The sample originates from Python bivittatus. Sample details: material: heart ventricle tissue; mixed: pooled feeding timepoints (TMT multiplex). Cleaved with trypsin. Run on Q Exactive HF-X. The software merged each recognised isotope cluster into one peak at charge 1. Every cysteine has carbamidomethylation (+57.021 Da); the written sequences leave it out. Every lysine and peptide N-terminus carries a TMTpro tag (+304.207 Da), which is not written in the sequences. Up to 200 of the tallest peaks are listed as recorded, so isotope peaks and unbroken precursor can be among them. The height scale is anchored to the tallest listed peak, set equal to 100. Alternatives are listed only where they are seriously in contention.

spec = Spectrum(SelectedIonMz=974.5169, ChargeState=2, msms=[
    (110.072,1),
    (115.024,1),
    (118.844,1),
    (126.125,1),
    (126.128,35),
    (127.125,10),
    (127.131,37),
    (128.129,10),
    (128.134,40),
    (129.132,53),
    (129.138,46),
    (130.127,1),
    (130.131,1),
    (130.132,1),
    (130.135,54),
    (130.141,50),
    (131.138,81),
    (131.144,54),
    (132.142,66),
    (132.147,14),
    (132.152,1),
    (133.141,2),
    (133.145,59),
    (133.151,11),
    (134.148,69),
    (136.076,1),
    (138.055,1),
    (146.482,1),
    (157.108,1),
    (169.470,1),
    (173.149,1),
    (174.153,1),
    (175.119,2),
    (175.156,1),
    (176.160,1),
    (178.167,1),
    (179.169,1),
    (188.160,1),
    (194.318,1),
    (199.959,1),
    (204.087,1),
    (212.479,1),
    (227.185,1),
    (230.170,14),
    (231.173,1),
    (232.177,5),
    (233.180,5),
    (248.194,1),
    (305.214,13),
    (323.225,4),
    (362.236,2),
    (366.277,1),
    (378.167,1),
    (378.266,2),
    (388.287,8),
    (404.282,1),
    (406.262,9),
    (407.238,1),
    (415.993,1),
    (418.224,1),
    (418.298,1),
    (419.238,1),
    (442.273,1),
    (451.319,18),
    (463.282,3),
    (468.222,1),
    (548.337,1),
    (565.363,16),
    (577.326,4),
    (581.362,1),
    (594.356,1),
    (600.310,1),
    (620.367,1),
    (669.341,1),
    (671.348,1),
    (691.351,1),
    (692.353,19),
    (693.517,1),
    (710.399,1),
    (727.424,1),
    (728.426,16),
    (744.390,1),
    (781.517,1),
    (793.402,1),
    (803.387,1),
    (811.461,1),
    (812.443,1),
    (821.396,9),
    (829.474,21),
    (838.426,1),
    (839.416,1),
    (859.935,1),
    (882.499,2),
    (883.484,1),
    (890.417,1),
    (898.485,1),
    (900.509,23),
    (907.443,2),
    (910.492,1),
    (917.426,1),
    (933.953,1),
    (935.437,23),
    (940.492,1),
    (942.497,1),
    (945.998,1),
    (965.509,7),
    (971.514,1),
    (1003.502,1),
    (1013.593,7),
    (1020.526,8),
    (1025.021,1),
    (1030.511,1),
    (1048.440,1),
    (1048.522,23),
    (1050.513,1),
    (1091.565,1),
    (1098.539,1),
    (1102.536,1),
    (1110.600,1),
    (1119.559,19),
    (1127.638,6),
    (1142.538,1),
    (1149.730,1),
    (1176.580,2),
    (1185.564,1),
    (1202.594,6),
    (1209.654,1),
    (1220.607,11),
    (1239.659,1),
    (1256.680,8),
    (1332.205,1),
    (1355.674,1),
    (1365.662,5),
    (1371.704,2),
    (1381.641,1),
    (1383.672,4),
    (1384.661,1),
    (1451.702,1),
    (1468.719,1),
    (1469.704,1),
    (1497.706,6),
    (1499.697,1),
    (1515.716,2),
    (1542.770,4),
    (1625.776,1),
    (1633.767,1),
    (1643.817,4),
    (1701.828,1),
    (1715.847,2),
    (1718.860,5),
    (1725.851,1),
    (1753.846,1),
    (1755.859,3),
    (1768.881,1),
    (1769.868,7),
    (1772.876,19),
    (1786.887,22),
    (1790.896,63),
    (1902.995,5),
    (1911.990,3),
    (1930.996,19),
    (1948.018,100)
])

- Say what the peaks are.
  126.125,tag reporter
126.128,tag reporter
127.125,tag reporter
127.131,tag reporter
128.129,tag reporter
128.134,tag reporter
129.132,tag reporter
129.138,tag reporter
130.127,tag reporter
130.131,tag reporter
130.132,tag reporter
130.135,tag reporter
130.141,tag reporter
131.138,tag reporter
131.144,tag reporter
132.142,tag reporter
132.147,tag reporter
132.152,tag reporter
133.141,tag reporter
133.145,tag reporter
133.151,tag reporter
134.148,tag reporter
136.076,immonium Y
305.214,tag ion
378.266,a1
406.262,b1
451.319,y1
463.282,b2
548.337,y2-NH3
565.363,y2
577.326,b3
692.353,b4
728.426,y3
793.402,a5
803.387,b5-H2O
811.461,y4-H2O
812.443,y4-NH3
821.396,b5
829.474,y4
882.499,y5-H2O
883.484,y5-NH3
900.509,y5
907.443,a6
917.426,b6-H2O
935.437,b6
965.509,precursor-H2O^2
1013.593,y6
1020.526,a7
1030.511,b7-H2O
1048.522,b7
1091.565,a8
1102.536,b8-NH3
1110.600,y7-NH3
1119.559,b8
1127.638,y7
1202.594,b9-H2O
1220.607,b9
1239.659,y8-NH3
1256.680,y8
1355.674,a10
1365.662,b10-H2O
1371.704,y9
1383.672,b10
1468.719,y10-NH3
1497.706,b11
1542.770,y11
1948.018,precursor

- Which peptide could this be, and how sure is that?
  TGNDENIATYNK
Est. probability: 0.99
Alternative assignments: none found

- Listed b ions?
  b1, b2, b3, b4, b5, b6, b7, b8, b9, b10 and b11.

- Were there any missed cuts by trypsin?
  There are none.